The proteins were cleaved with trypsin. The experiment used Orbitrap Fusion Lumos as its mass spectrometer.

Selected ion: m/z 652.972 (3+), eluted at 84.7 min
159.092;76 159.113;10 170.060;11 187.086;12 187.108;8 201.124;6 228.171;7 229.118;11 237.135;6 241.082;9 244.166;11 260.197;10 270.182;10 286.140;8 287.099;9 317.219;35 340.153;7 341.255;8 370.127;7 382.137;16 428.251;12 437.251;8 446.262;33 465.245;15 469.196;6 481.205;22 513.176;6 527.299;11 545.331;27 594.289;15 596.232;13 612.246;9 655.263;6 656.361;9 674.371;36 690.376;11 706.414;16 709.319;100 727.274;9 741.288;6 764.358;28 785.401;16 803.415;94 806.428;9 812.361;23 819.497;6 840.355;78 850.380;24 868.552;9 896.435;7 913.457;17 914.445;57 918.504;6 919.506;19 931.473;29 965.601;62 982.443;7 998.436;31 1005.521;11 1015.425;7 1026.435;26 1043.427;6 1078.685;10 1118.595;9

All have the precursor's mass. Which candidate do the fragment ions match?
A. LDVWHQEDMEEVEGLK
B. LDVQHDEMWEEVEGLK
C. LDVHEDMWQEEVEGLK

C - LDVHEDMWQEEVEGLK.

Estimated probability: 99%
Annotation:
- b6+, 709.319
- y7+, 803.415
- b7+, 840.355
- imm. W, 159.092
- y8-NH3+, 914.445
- y6+, 674.371
- y3+, 317.219
- y4+, 446.262
- a8+, 998.436
- y8+, 931.473
- y5+, 545.331
- b8+, 1026.435
- a7+, 812.361
- int. DVHE, 481.205
- y8-H2O+, 913.457
- int. HED, 382.137
- y7-H2O+, 785.401
- b5+, 594.289
- b4+, 465.245
- y4-H2O+, 428.251
- b2+, 229.118
- y2+, 260.197
- y3++, 159.113
- y6-H2O+, 656.361
- int. VEG, 286.140
- a4+, 437.251
- int. VH, 237.135
- a2+, 201.124
- int. HEDM, 513.176
Apparently also in the isolation window: VKLPPVLIADIK [z=2] - b2+ 228.171, b3+ 341.255, y8+ 868.552, y9+ 965.601, y10+ 1078.685